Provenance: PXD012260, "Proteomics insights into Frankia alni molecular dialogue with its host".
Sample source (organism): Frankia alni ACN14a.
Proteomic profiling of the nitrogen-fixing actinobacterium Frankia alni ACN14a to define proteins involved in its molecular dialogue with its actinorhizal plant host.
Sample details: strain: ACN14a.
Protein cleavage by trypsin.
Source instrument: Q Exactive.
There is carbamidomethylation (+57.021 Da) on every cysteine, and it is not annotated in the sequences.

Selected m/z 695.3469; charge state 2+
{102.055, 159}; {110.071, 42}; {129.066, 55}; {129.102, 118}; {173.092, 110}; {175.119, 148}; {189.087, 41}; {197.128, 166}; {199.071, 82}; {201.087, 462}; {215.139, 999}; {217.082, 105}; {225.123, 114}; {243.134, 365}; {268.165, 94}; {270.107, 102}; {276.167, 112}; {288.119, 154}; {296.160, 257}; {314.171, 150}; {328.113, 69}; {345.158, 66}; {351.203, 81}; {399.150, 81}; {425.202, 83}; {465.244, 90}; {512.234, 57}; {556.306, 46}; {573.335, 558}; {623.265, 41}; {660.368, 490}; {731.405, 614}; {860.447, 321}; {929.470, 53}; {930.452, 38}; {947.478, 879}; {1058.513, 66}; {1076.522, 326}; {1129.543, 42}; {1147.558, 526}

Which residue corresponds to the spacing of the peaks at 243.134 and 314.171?
Peak-to-peak difference 71.037; matches alanine (A), residue mass 71.037.

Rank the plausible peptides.
EIAESEASPTVTR
P(correct): 99%
Next best: -

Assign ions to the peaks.
a1	102.055
int. AE-CO	173.092
y1	175.119
int. ES-CO	189.087
int. ES-H2O	199.071
int. AE	201.087
a2	215.139
int. ES	217.082
b2-H2O	225.123
b2	243.134
int. AES-H2O	270.107
y2	276.167
int. AES	288.119
b3-H2O	296.160
b3	314.171
b4-H2O	425.202
b5-H2O	512.234
y5-NH3	556.306
y5	573.335
y6	660.368
y7	731.405
y8	860.447
y9-H2O	929.470
y9-NH3	930.452
y9	947.478
y10-H2O	1058.513
y10	1076.522
y11-H2O	1129.543
y11	1147.558

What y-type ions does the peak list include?
y1, y2, y5, y6, y7, y8, y9, y10 and y11.

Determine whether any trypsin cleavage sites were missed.
Missed sites: 0.